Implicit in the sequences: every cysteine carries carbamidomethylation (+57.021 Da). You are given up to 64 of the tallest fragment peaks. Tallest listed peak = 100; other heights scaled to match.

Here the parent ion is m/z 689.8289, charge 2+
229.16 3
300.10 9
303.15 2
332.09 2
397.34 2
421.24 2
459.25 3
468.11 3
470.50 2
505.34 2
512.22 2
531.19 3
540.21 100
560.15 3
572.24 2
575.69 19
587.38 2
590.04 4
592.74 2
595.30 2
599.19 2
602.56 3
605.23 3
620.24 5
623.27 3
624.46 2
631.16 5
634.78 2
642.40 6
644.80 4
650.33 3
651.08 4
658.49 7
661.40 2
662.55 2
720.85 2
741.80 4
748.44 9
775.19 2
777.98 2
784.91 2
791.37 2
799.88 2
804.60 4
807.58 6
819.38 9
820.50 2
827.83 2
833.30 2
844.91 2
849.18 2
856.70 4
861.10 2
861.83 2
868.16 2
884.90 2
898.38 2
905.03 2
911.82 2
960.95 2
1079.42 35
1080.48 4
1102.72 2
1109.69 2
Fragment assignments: 229.16 b2; 300.10 b3; 540.21 y9^2; 560.15 b5; 575.69 y10^2; 620.24 y5; 631.16 b6; 748.44 y6; 819.38 y7; 820.50 y7+i; 1079.42 y9; 1080.48 y9+i
Matches:
1. [Formyl]-SLAPYAQDTQEK (80%)
2. S[Formyl]LAPYAQDTQEK (5%)
The fragments leave the site open.
Protein match: Apolipoprotein A-IV (APOA4, P06727)

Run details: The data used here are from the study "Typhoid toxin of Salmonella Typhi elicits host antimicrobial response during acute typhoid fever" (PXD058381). Sample species: Homo sapiens. The sample: material: blood plasma, immunodepleted of 14 abundant proteins. The digest was prepared with trypsin. How were the spectra acquired? On LTQ Orbitrap Elite, using CID. MS2 resolution: low (0.5 m/z tolerance).